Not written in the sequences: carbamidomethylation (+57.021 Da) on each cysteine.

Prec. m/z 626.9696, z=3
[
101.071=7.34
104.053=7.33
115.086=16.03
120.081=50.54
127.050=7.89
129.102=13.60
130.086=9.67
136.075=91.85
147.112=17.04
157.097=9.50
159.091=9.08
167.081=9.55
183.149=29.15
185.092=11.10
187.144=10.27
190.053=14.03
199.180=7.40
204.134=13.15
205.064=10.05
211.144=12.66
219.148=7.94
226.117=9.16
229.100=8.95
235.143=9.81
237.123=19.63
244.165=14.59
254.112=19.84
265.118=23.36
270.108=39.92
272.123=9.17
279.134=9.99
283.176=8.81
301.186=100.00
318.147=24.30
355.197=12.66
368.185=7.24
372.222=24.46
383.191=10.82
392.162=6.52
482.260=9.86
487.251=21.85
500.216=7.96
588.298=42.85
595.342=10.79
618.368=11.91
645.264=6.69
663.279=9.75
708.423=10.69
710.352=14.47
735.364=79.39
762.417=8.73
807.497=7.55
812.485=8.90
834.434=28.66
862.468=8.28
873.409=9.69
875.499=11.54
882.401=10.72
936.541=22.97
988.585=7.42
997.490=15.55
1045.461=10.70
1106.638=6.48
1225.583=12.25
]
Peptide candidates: {"GN[+0.9840]PLPSSPMYVFTDAPGK": "95%"}
Modified residues: deamidation on N2
Formula: C85H127N19O27S
Mass error: +0.0 ppm
Matched intensity: 70%
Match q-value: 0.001
From protein: Hemicentin-1-like (LOC116297261, A0A6P8I0R0)
Location: 660-677
Stretches of unproven order: G1-P3, P5-S7, P8-M9
Peak assignments: 301.19 (y3) | 136.08 (immonium Y) | 735.36 (y7) | 120.08 (immonium F) | 588.30 (y6) | 270.11 (b3) | 183.15 (internal PL-CO) | 834.43 (y8) | 372.22 (y4) | 487.25 (y5) | 254.11 (internal PSS-H2O) | 147.11 (y1) | 997.49 (y9) | 129.10 (y1-H2O) | 204.13 (y2) | 211.14 (internal PL) | 355.20 (y4-NH3) | 1225.58 (y11) | 185.09 (internal PS) | 383.19 (b4) | 882.40 (b9) | 1045.46 (b10) | 482.26 (internal PLPSS) | 663.28 (internal PSSPMY) | 130.09 (y1-NH3) | 167.08 (internal PS-H2O) | 157.10 (internal PS-CO) | 272.12 (internal PSS) | 226.12 (internal APG) | 229.10 (internal PM) | 283.18 (y3-H2O) | 500.22 (internal PSSPM) | 104.05 (immonium M) | 368.19 (y7++) | 392.16 (internal PMY)

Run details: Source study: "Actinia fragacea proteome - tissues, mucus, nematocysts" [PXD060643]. The sample was taken from Actinia fragacea. Recorded for this sample: material: nematocysts; extract: SDT buffer protein extract, trypsin digest. Digestion enzyme: trypsin. Mass spectrometer used: Q Exactive HF.